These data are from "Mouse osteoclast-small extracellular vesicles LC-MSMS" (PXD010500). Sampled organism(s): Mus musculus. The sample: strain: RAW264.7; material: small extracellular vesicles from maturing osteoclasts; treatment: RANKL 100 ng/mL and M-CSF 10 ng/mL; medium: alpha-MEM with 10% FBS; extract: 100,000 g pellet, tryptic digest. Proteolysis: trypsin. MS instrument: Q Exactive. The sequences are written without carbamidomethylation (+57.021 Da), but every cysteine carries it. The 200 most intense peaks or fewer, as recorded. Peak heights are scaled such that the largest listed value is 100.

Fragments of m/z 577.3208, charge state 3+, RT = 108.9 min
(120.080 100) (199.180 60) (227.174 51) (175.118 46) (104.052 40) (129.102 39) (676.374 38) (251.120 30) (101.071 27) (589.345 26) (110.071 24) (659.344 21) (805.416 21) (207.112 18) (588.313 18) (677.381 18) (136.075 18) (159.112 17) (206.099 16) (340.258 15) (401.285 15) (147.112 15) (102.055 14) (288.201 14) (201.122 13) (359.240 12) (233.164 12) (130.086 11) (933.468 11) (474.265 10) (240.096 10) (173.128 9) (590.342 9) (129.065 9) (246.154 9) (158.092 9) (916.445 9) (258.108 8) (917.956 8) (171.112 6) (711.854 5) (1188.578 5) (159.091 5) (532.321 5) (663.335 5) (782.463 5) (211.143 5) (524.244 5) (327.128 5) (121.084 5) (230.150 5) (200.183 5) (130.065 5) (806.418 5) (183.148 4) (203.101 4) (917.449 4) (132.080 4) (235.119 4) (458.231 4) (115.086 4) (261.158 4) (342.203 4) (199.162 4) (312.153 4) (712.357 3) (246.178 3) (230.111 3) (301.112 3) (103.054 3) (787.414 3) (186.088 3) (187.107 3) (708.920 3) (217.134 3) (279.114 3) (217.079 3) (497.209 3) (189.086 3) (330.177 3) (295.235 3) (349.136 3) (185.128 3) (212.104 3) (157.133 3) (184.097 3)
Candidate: LLLLDTQQESGMLLR, 99%
Modified residues: none; Theoretical neutral mass: 1728.9444 Da; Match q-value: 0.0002; From protein: Pre-rRNA-processing protein TSR1 homolog (Tsr1, Q5SWD9); Species: Mus musculus; Order taken from the database: L4-Q7
Assigned peaks: 101.071 immonium Q | 102.055 immonium E | 104.052 immonium M | 158.092 y1-NH3 | 175.118 y1 | 199.180 a2 | 200.183 a2+i | 227.174 b2 | 288.201 y2 | 330.177 y6-NH3^2 | 340.258 b3 | 401.285 y3 | 458.231 y8-H2O^2 | 532.321 y4 | 589.345 y5 | 659.344 y6-NH3 | 676.374 y6 | 677.381 y6+i | 787.414 y7-H2O | 805.416 y7 | 806.418 y7+i | 916.445 y8-NH3 | 917.449 y8-NH3+i | 933.468 y8